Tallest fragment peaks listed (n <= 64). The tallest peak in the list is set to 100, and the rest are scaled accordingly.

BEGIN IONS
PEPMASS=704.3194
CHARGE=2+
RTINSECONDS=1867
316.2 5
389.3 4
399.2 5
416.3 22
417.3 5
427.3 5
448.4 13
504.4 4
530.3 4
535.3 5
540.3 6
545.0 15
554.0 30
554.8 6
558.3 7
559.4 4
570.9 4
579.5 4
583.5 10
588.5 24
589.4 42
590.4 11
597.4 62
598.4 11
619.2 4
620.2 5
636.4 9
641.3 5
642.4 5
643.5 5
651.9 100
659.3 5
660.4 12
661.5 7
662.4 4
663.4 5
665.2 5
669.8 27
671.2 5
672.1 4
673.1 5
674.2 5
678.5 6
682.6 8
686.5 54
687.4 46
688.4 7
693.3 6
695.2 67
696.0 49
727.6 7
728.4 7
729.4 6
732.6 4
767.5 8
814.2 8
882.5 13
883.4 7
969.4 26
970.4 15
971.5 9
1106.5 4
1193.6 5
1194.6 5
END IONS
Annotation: 535.3 y4, 636.4 y5 +T, 767.5 y6 +M, 882.5 y7 +D, 969.4 y8 +S, 1106.5 y9 +H, 554.0 y9^2, 1193.6 y10 +S, 597.4 y10^2, 641.3 b6, 545.0 y9-18^2, 588.5 y10-18^2, 695.2 prec-18^2, 883.4 y7 13C, 970.4 y8 13C, 1194.6 y10 13C
Top hit: TLSHSDMTMQTR
ID confidence: near certain
Mods: none
Elemental formula: C55H94N18O21S2
Calculated mass: 1406.6282 Da
Mass error: -2.8 ppm
Share of listed intensity explained: 34%
Observed mass: 1406.624 Da

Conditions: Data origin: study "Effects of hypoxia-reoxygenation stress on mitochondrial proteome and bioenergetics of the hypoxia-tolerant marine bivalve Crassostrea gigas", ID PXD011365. The sample was taken from Magallana gigas. Experimental condition: material: gill mitochondria; extract: phosphoprotein-enriched mitochondrial proteins. Digested with trypsin. Acquired with CID fragmentation. Fragments were measured at unit resolution, so match them within 0.5 m/z.